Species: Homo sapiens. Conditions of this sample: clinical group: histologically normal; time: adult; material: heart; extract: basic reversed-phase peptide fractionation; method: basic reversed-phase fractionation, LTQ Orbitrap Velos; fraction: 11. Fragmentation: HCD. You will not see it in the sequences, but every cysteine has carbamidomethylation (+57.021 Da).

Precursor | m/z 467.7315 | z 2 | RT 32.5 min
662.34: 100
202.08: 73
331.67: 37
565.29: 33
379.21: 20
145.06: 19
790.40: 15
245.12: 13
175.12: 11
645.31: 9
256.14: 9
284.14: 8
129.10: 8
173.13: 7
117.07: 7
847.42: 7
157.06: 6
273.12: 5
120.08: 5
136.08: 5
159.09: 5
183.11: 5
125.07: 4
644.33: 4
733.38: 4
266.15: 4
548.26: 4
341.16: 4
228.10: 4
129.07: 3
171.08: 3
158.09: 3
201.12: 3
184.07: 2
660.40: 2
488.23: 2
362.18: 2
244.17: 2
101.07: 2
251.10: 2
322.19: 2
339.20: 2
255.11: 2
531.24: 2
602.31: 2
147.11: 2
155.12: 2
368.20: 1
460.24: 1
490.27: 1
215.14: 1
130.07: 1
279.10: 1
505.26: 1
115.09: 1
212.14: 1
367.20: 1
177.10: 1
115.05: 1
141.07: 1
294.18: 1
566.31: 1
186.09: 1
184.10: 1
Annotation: 662.34 is y5, 202.08 is b3, 331.67 is y5++, 565.29 is y4, 379.21 is y3, 145.06 is b2, 790.40 is y7, 245.12 is a4, 175.12 is y1, 645.31 is y5-NH3, 256.14 is int PW-CO, 284.14 is int PW, 117.07 is a2, 847.42 is y8, 273.12 is b4, 120.08 is Imm-F, 159.09 is Imm-W, 733.38 is y6, 548.26 is y4-NH3, 341.16 is int PWG, 129.07 is int GA, 158.09 is y1-NH3, 184.07 is b3-H2O, 488.23 is int PWGF, 362.18 is y3-NH3, 101.07 is int GA-CO, 322.19 is y2, 255.11 is b4-H2O, 367.20 is y6++, 115.05 is int GG, 186.09 is int GGA
Shortlist:
1. SGGAPWGFR (prob. 99%)
Modified residues: none
Formula: C43H59N13O11
Explained intensity: 83%